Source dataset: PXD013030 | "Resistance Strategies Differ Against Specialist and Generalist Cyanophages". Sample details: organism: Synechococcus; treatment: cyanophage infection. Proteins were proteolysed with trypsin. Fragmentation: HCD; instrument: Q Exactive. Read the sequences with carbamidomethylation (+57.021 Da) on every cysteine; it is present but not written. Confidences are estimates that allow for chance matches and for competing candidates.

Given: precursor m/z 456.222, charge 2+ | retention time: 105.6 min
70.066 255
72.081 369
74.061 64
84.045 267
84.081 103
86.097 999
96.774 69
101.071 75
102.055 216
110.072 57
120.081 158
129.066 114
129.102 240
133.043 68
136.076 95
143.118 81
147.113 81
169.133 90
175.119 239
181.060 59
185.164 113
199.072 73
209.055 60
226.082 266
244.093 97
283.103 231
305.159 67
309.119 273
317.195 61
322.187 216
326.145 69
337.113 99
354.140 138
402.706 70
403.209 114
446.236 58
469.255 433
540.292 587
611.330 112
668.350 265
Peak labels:
  540.292 y4
  469.255 y3
  84.045 imm E-H2O
  226.082 b2-H2O
  668.350 y6
  175.119 y1
  283.103 b3-H2O
  102.055 a1
  322.187 y2
  120.081 imm F
  354.140 b4-H2O
  129.066 internal GA
  611.330 y5
  244.093 b2
  101.071 internal GA-CO
  305.159 y2-NH3
Hits:
#1 ENGAAFFR (0.99)
Chemical formula: C41H58N12O12
Calculated mass: 910.4297 Da
Explained intensity: 49%
Bonds covered: 6 of 7
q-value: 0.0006
Neutral mass: 910.429 Da
Specificity: one end was not made by the enzyme